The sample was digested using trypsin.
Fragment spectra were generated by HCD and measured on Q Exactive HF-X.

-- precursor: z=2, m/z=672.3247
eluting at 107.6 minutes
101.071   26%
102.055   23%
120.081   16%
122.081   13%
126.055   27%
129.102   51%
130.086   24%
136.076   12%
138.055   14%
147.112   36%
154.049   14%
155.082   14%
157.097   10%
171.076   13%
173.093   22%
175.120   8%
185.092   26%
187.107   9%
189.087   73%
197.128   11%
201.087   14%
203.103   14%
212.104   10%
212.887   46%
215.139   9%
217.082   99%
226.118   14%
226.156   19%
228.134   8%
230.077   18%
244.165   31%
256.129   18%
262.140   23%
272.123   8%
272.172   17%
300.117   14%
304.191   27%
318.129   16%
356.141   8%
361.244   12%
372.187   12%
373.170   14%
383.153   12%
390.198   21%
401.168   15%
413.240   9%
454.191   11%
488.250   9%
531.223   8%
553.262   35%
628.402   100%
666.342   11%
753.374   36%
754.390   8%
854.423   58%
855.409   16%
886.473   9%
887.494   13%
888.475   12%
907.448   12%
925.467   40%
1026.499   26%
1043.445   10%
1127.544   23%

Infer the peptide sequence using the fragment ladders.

With a charge of 2+, the precursor at m/z 672.3247 amounts to 1342.635 Da as a neutral molecule.

Reading from the C-terminal end, the y series starts at water plus a proton (19.018):
y1 147.112: +128.094 = K
y2 262.140: +115.028 = D
y3 390.198: +128.058 = Q
y4 553.262: +163.064 = Y
y5 666.342: +113.080 = L/I
y6 753.374: +87.032 = S
y7 854.423: +101.049 = T
y8 925.467: +71.044 = A
y9 1026.499: +101.032 = T
y10 1127.544: +101.045 = T
What is left from the last y ion to MH+: 216.10 = an unresolved gap

From the N-terminus, the b series, with one proton (1.007) as its origin:
b2 217.082: +216.075 = possibly D + T, or E + S
b3 318.129: +101.047 = T

The steps fix {216.075}TTATSLYQDK, where a mass stands for residues that they leave open. Leu and Ile weigh the same, so both are written L.

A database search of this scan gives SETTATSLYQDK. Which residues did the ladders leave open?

The gap of 216.075 is SE, calculated 216.075.
Whole peptide: calculated 1342.625 Da, measured 1342.635.

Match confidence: highly likely, 90%
Fragment ions: y1 at 147.11 | y2 at 262.14 | y3 at 390.20 | y4 at 553.26 | y5 at 666.34 | y6 at 753.37 | y7 at 854.42 | y8 at 925.47 | y9 at 1026.50 | y10 at 1127.54 | b2 at 217.08 | b3 at 318.13 | y1-H2O at 129.10 | y1-NH3 at 130.09 | y3-H2O at 372.19 | y3-NH3 at 373.17 | y8-H2O at 907.45 | b3-H2O at 300.12 | b4-H2O at 401.17 | a2 at 189.09 | internal-TA-H2O at 155.08 | internal-TA at 173.09 | internal-TT-H2O at 185.09 | internal-TT at 203.10 | imm. Q at 101.07 | imm. E at 102.06 | imm. Y at 136.08